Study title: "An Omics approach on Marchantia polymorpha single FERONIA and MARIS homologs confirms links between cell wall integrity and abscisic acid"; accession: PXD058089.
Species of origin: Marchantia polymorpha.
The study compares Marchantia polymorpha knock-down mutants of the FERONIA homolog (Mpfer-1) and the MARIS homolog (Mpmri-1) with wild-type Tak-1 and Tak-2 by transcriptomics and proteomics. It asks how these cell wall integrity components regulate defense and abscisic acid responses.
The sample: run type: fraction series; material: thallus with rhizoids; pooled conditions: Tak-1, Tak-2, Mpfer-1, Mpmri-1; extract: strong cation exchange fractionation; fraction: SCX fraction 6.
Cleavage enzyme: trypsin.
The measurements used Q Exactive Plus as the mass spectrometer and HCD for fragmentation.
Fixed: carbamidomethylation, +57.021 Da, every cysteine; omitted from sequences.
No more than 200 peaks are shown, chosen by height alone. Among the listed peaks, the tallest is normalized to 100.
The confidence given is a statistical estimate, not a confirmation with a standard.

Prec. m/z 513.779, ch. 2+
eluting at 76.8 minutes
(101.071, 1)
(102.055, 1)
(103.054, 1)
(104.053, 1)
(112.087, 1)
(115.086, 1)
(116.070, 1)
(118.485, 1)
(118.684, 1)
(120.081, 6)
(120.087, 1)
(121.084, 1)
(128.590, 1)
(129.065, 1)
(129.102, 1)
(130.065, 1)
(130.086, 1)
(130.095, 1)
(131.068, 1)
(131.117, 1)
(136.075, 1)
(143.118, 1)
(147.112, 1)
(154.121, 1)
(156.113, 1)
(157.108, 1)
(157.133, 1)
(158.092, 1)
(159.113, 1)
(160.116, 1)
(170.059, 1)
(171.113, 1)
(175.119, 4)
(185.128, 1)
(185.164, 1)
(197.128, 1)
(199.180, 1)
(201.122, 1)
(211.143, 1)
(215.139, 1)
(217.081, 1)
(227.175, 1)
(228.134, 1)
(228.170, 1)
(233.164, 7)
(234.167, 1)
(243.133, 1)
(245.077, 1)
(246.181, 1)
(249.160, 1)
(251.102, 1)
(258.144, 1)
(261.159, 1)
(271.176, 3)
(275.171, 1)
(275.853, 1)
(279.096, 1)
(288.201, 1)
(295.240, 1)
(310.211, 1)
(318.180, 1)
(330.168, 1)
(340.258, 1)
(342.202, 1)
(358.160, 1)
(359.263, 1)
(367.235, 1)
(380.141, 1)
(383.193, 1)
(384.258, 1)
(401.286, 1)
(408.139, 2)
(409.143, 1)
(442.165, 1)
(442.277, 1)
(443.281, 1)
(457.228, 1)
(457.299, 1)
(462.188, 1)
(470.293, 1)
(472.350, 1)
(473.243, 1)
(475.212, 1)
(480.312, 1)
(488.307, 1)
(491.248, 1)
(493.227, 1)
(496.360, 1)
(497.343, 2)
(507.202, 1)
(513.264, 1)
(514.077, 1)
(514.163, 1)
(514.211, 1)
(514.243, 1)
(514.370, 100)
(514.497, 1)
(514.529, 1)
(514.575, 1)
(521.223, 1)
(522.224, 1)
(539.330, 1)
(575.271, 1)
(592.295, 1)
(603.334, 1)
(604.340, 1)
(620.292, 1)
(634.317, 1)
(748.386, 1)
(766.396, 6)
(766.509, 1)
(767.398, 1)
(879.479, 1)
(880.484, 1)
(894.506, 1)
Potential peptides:
- FIYDELVK: 99%
PTMs: none
Chemical formula: C50H75N9O14
Bonds covered: 7 of 7
Protein: GED domain-containing protein (AXG93_2415s1640, A0A176VWB4)
Location: 60-67
Protein's organism: Marchantia polymorpha
Precursor neutral mass: 1025.543 Da
Residues whose order the peaks leave open: none
Ions assigned:
147.112	y(1)
246.181	y(2)
359.263	y(3)
488.307	y(4)
603.334	y(5)
766.396	y(6)
879.479	y(7)
261.159	b(2)
129.102	y(1)-H2O
130.086	y(1)-NH3
228.170	y(2)-H2O
470.293	y(4)-H2O
748.386	y(6)-H2O
233.164	a(2)
215.139	int(EL-CO)
217.081	int(DE-CO)
243.133	int(EL)
245.077	int(DE)
251.102	int(YD-CO)
279.096	int(YD)
342.202	int(ELV)
358.160	int(DEL)
408.139	int(YDE)
457.228	int(DELV)
521.223	int(IYDE)
102.055	imm E
120.081	imm F
136.075	imm Y
121.084	imm F isotope
234.167	a(2) isotope
409.143	int(YDE) isotope
522.224	int(IYDE) isotope
604.340	y(5) isotope
767.398	y(6) isotope
880.484	y(7) isotope